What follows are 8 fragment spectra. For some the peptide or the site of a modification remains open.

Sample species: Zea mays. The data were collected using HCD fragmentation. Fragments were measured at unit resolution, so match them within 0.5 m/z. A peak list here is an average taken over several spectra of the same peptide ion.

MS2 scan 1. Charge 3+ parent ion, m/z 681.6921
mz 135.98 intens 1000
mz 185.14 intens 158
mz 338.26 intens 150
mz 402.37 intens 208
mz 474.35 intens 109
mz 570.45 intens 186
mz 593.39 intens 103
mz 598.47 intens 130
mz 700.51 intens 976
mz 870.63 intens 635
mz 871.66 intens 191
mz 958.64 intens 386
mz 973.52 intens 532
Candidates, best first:
* SLHETNQYLSGLLNALNR [90%]
Fragment annotation: {"y3": 402.37, "y6": 700.51, "y8": 870.63, "b3": 338.26, "b8": 973.52, "y5-NH3": 570.45, "Y immonium": 135.98, "y8 13C": 871.66}

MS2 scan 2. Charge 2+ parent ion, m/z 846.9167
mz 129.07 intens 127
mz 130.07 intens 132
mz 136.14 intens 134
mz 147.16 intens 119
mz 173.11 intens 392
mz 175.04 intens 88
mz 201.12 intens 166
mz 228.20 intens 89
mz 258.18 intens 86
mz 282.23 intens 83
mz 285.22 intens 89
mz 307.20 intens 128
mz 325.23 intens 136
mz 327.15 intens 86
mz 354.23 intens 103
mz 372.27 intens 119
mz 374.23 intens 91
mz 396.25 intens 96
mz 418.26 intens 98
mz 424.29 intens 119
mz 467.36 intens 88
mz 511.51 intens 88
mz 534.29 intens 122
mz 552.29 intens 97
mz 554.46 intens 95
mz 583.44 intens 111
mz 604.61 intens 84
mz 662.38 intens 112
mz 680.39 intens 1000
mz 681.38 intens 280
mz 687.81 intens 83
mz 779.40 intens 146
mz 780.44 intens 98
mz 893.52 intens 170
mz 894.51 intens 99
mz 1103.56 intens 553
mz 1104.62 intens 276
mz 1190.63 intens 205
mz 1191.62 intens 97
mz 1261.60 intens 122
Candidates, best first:
* SIGSSASPINVPFEC(+57.02)K [99%]
Fragment annotation: {"y1": 147.16, "y2": 307.20, "y4": 583.44, "y5": 680.39, "y6": 779.40, "y7": 893.52, "y9": 1103.56, "y9++": 552.29, "y10": 1190.63, "y11": 1261.60, "b2": 201.12, "b3": 258.18, "y1-H2O": 129.07, "y1-NH3": 130.07, "y3-H2O": 418.26, "y5-H2O": 662.38, "b4-H2O": 327.15, "a2": 173.11, "y5 13C": 681.38, "y7 13C": 894.51, "y9 13C": 1104.62, "y10 13C": 1191.62}

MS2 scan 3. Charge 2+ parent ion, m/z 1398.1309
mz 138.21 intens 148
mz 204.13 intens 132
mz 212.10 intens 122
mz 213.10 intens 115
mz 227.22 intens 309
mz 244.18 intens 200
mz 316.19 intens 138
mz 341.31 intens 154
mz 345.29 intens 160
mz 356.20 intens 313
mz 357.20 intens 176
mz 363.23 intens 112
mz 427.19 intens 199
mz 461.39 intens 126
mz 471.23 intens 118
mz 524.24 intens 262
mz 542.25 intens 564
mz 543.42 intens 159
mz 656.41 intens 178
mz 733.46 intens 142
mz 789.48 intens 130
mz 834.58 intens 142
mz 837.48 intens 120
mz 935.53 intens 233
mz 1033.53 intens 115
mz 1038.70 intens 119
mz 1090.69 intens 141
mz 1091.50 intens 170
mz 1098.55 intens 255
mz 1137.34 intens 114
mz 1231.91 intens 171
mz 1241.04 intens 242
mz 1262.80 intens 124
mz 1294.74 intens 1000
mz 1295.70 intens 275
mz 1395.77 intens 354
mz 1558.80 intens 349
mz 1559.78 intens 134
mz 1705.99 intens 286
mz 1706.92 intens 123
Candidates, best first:
* TFNPEEADWFYTPVYTTC(+57.02)DLTPK [99%]
Fragment annotation: {"y2": 244.18, "y3": 345.29, "y6": 733.46, "y7": 834.58, "y8": 935.53, "y9": 1098.55, "y11": 1294.74, "y12": 1395.77, "y13": 1558.80, "y14": 1705.99, "b3": 363.23, "b7": 789.48, "b9": 1090.69, "y2-NH3": 227.22, "y11 13C": 1295.70, "y13 13C": 1559.78, "y14 13C": 1706.92}

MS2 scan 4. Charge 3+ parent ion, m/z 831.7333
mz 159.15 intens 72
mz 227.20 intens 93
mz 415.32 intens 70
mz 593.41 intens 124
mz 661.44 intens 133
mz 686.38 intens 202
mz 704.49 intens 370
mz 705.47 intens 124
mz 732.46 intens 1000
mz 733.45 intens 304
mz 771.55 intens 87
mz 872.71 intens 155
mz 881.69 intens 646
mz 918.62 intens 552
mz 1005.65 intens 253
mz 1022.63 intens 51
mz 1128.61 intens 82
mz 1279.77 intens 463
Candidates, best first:
* RSSSSVGAPPSDSSDASPVEAFLSR [90%]
Fragment annotation: {"y5": 593.41, "y8": 918.62, "y9": 1005.65, "y17++": 881.69, "b7": 661.44, "b8": 732.46, "b9++": 415.32, "b12": 1128.61, "y17-H2O++": 872.71, "b2-NH3": 227.20, "y6-H2O or a8": 704.49, "b8 13C": 733.45}

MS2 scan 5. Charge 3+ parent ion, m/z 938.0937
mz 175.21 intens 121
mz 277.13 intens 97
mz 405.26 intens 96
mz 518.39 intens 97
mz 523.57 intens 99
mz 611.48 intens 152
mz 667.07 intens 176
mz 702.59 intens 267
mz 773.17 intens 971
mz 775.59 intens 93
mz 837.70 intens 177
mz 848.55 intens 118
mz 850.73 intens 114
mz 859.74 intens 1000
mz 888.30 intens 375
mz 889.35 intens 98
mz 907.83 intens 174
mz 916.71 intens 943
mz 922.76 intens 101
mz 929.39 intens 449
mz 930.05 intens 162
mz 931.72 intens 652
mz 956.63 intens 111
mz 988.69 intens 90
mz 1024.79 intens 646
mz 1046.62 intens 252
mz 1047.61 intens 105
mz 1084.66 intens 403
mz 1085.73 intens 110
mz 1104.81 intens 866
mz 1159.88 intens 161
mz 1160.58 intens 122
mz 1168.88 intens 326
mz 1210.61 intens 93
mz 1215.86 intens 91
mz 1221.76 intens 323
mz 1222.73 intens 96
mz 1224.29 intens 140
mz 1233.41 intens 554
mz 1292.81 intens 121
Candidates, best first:
* SLM(+15.99)EQC(+57.02)WSTEPSERPNFTEVVNR [90%]
Fragment annotation: {"y1": 175.21, "y13++": 773.17, "y14++": 837.70, "y15++": 888.30, "y16++": 931.72, "y17++": 1024.79, "y18++": 1104.81, "y19++": 1168.88, "y20++": 1233.41, "y20-H2O++": 1224.29}

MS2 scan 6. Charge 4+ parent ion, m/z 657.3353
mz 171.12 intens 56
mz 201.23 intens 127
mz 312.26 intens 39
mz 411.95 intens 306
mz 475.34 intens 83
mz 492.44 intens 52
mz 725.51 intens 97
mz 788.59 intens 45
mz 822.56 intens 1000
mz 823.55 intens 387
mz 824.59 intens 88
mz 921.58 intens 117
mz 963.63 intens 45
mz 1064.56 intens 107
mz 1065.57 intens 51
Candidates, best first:
* TNM(+15.99)YRPGIDVTQAELVPHLNWR [60%]
* something else [40%]
Fragment annotation: {"y3": 475.34, "y5": 725.51, "y6": 822.56, "y6++": 411.95, "y7": 921.58, "b9": 1064.56, "y6 13C": 823.55, "b9 13C": 1065.57}

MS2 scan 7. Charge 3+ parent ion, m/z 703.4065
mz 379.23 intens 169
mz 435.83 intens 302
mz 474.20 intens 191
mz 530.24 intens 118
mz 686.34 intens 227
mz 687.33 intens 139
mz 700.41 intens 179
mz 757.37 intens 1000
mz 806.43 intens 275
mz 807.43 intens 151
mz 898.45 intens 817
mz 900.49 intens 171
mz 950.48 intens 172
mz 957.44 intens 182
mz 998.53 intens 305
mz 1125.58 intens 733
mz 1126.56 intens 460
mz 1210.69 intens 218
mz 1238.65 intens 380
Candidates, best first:
* VLGLRPFDVQLIGGM(+15.99)VLHK [90%]
Fragment annotation: {"y6": 700.41, "y7": 757.37, "y8++": 435.83, "y11": 1210.69, "b8": 898.45, "b10": 1125.58, "b11": 1238.65, "y3-H2O or y7++": 379.23, "b10 13C": 1126.56}

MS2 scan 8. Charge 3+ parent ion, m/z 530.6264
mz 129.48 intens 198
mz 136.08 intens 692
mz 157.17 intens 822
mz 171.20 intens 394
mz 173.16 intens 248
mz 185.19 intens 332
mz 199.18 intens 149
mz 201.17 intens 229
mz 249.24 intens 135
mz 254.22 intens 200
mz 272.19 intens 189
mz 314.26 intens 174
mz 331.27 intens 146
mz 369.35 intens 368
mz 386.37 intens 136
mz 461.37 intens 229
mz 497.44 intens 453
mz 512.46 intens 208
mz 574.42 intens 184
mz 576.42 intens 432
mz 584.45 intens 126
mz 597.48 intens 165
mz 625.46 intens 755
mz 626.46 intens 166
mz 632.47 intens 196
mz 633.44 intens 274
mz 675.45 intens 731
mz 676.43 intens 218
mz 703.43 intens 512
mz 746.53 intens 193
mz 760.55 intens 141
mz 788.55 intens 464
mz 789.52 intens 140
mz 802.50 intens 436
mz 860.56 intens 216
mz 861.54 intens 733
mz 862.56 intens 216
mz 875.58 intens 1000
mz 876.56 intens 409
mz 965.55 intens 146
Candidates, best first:
* RVIQQYVENELAK [99%]
Fragment annotation: {"y3": 331.27, "y5": 574.42, "y6": 703.43, "y7": 802.50, "y8": 965.55, "b3": 369.35, "b3++": 185.19, "b4": 497.44, "b4++": 249.24, "b5": 625.46, "b6": 788.55, "y2-NH3": 201.17, "y3-NH3": 314.26, "a5": 597.48, "Y immonium": 136.08, "b5 13C": 626.46, "b6 13C": 789.52}